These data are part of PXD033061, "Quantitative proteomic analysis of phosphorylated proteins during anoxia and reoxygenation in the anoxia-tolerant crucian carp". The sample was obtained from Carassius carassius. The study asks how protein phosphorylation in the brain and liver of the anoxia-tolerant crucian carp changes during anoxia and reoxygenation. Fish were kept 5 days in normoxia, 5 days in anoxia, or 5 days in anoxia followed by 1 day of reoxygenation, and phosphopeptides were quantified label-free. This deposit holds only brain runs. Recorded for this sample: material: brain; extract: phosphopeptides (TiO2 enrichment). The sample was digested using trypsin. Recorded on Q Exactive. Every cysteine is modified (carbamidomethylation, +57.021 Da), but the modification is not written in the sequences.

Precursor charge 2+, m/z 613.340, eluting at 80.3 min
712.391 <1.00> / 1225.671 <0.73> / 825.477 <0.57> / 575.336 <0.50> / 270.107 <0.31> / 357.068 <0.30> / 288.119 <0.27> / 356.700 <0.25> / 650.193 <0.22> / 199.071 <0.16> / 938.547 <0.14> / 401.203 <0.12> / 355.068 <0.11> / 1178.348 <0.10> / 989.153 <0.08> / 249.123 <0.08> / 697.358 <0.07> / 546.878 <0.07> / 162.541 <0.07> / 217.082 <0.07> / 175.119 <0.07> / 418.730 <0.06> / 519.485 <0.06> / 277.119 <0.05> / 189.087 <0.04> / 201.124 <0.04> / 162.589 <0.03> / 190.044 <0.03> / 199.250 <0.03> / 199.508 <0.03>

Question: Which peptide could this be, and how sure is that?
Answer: DTALLHGVLMR
Certainty: near certain

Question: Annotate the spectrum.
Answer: 712.391 [y6] | 1225.671 [prec] | 825.477 [y7] | 575.336 [y5] | 270.107 [b3-H2O] | 288.119 [b3] | 356.700 [y6++] | 199.071 [b2-H2O] | 401.203 [b4] | 217.082 [b2] | 175.119 [y1] | 189.087 [a2]

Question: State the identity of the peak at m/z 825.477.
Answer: m/z 825.477 = y7; the last 7 residues (LHGVLMR), charge 1+.

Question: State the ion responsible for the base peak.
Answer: The m/z 712.391 peak is y6, meaning the last 6 residues (HGVLMR), charge 1+.

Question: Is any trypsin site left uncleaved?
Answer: Missed cleavages: none.